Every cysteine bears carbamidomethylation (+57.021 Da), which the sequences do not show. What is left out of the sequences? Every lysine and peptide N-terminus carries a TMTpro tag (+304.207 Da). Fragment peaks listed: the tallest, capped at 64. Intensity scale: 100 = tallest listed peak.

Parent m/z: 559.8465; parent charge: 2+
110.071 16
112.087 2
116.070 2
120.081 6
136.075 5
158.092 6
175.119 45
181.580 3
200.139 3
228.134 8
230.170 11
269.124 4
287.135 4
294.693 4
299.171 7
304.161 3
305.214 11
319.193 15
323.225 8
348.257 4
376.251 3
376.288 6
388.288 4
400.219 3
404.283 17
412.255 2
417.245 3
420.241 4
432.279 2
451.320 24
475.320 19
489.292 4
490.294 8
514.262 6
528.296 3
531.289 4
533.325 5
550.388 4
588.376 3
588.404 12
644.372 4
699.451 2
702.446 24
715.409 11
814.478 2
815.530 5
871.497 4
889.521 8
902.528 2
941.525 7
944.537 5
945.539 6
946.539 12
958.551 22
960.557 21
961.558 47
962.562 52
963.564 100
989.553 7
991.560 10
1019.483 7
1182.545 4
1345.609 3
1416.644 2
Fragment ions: 112.087 [immonium R-NH3]; 158.092 [y1-NH3]; 175.119 [y1]; 287.135 [y2-NH3]; 299.171 [int(ALN)]; 304.161 [y2]; 305.214 [tag ion]; 376.288 [a1]; 400.219 [y3-NH3]; 404.283 [b1]; 412.255 [int(ALNL)]; 417.245 [y3]; 475.320 [b2]; 514.262 [y4-NH3]; 531.289 [y4]; 588.404 [b3]; 644.372 [y5]; 702.446 [b4]; 715.409 [y6]; 815.530 [b5]
Suggested sequence: VALNLER (prob. 0.99)
Precursor error: +0.4 ppm
Intensity explained: 29%
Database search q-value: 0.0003
Protein: SPRY domain-containing protein 4 (Spryd4, Q91WK1)
Position in protein: 64-70
Order not shown by the fragments: none

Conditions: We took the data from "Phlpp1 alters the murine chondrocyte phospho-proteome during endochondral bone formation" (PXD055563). Organism: Mus musculus. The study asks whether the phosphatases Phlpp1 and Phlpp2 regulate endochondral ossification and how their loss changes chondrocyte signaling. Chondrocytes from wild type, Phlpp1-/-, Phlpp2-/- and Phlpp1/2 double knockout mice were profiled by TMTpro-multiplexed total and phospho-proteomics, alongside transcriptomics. Conditions of this sample: material: chondrocytes; extract: total protein (unenriched); fraction: 06. Digestion protease: trypsin. Note that the instrument was Orbitrap Fusion Lumos.